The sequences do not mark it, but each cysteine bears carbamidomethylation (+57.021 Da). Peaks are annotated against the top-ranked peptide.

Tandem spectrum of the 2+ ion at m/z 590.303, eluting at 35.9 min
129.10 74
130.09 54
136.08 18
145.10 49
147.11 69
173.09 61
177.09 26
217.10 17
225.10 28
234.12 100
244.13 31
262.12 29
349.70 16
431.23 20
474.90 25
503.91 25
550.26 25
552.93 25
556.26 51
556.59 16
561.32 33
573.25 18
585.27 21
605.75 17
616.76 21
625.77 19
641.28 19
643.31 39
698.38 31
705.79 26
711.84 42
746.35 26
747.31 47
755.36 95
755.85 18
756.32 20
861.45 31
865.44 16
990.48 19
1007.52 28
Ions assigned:
- y2, 177.09
- y9, 865.44
- y11, 1007.52
- b2, 173.09
- b3, 244.13
- y11-NH3, 990.48
- a2, 145.10
Peptide call: TAAAFKPAGSTSA - 60%
Precursor neutral mass: 1178.591 Da

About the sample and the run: The origin of the sample is Cricetulus griseus. The sample: strain: CHO-K1 (monoclonal antibody producing); material: cells; medium: SFM-II; treatment: 37 °C (no shift). Enzyme used for proteolysis: trypsin. These are HCD spectra acquired on Orbitrap Eclipse.